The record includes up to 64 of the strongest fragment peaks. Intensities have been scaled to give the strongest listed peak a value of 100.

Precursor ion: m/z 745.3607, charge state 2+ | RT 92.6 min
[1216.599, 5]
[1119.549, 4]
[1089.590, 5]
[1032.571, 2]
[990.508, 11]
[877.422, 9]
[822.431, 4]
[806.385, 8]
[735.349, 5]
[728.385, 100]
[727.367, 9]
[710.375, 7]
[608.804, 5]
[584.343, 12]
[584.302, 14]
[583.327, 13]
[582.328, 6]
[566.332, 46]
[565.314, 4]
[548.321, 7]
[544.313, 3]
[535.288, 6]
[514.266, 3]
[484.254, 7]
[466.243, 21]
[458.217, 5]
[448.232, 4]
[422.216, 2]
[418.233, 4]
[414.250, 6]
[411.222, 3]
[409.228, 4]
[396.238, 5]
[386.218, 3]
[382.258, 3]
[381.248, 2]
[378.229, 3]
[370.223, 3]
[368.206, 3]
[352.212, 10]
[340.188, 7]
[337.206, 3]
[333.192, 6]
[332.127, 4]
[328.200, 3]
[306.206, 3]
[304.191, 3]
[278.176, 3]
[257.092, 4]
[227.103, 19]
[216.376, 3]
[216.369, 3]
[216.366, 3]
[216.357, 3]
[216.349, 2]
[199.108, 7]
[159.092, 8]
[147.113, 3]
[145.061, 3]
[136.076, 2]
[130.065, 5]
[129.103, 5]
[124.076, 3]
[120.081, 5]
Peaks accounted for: 129.103 y1-H2O+ | 147.113 y1+ | 159.092 imm W | 333.192 y2+ | 414.250 y3-H2O+ | 608.804 y11++ | 735.349 y6+ | 806.385 y7+ | 877.422 y8+ | 990.508 y9+ | 1119.549 y10+ | 1216.599 y11+
Peptide call: WSPELAAACEVWK 0.90
Protein match: Ribulose bisphosphate carboxylase large chain (rbcL, O03042)
Organism: Arabidopsis thaliana
Measured neutral mass: 1488.707 Da

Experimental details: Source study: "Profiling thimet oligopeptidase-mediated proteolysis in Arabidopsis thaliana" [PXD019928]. The origin of the sample is Arabidopsis thaliana. Sample details: strain: Col-0; material: leaf (rosette); genotype: wild type; time: 6 weeks; extract: TCA/acetone extract, SCX peptide enrichment. Digestion protease: trypsin. Instrument: Q Exactive HF-X.